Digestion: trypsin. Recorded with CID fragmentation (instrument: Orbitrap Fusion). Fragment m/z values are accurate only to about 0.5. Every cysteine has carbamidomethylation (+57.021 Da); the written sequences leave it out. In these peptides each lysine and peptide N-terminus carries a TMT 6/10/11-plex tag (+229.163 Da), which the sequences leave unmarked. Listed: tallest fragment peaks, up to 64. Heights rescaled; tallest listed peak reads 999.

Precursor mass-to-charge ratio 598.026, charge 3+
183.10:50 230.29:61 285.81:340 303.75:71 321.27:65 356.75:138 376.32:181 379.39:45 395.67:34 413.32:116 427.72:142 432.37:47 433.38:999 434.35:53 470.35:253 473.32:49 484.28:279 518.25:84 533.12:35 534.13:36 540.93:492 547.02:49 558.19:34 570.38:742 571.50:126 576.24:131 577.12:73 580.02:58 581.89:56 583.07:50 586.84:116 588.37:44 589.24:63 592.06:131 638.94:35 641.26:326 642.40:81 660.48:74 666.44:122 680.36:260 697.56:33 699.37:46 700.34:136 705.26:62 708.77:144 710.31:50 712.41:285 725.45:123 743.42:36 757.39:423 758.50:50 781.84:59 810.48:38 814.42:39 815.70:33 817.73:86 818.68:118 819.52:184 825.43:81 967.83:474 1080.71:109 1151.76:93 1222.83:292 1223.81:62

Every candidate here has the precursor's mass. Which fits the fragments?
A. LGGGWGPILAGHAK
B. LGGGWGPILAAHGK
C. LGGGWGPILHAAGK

B, i.e. LGGGWGPILAAHGK. The counts of b and y ions that match are 16 for A, 21 for B and 15 for C.

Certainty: firm, 99%
Fragment ions:
y_3++: 285.81
y_4++: 321.27
y_5++: 356.75
y_1: 376.32
y_6++: 413.32
b_7++: 427.72
y_2: 433.38
y_2 isotope: 434.35
b_8++ or y_13+++: 484.28
y_8++: 518.25
b_9++: 540.93
y_9++: 547.02
y_3: 570.38
y_3 isotope: 571.50
b_10++: 576.24
prec-H2O+++: 592.06
y_4: 641.26
y_4 isotope: 642.40
b_12++: 680.36
b_5: 700.34
b_13++: 708.77
y_5: 712.41
y_13++: 725.45
b_6: 757.39
b_6 isotope: 758.50
y_6: 825.43
b_8: 967.83
b_9: 1080.71
b_10: 1151.76
b_11: 1222.83
b_11 isotope: 1223.81